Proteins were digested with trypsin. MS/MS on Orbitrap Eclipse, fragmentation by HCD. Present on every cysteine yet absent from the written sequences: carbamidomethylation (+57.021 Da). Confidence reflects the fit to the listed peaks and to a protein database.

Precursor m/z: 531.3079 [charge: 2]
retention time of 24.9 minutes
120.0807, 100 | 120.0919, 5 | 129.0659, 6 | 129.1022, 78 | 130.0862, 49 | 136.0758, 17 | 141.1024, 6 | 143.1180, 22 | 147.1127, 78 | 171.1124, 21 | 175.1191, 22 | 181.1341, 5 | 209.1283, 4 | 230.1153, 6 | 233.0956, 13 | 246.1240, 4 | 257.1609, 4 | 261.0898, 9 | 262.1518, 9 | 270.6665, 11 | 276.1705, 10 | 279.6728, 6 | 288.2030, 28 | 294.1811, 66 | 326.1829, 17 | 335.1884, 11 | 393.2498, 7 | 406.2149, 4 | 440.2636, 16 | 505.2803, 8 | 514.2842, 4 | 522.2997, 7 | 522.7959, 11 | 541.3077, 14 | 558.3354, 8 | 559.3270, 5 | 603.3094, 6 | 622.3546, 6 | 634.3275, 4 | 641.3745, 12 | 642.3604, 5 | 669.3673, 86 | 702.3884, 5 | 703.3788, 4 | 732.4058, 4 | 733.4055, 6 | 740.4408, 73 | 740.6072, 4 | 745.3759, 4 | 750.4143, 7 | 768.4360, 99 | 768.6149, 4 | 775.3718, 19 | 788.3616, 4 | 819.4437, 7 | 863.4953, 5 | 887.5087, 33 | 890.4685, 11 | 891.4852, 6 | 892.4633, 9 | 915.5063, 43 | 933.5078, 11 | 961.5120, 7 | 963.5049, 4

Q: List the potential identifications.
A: [Acetyl]-RLQTQVFK (prob. 0.85) or anything else (prob. 0.15)

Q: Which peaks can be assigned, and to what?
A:
| m/z | ion |
|---|---|
| 120.0807 | immonium F |
| 129.1022 | y1-H2O+ |
| 130.0862 | y1-NH3+ |
| 147.1127 | y1+ |
| 230.1153 | QT internal |
| 262.1518 | b4-H2O++ |
| 276.1705 | y2-H2O+ |
| 294.1811 | y2+ |
| 326.1829 | b5-H2O++ |
| 335.1884 | b5++ |
| 393.2498 | y3+ |
| 440.2636 | b3+ |
| 522.2997 | precursor-H2O++ |
| 522.7959 | precursor-NH3++ |
| 541.3077 | b4+ |
| 622.3546 | y5+ |
| 641.3745 | a5+ |
| 669.3673 | b5+ |
| 732.4058 | y6-H2O+ |
| 740.4408 | a6+ |
| 750.4143 | y6+ |
| 768.4360 | b6+ |
| 863.4953 | y7+ |
| 887.5087 | a7+ |
| 915.5063 | b7+ |

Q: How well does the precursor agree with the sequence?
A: The calculated value is m/z 531.3087, and the resulting error is -1.6 ppm.

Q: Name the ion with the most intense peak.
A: m/z 120.0807 is identified as immonium F, representing the immonium ion of phenylalanine.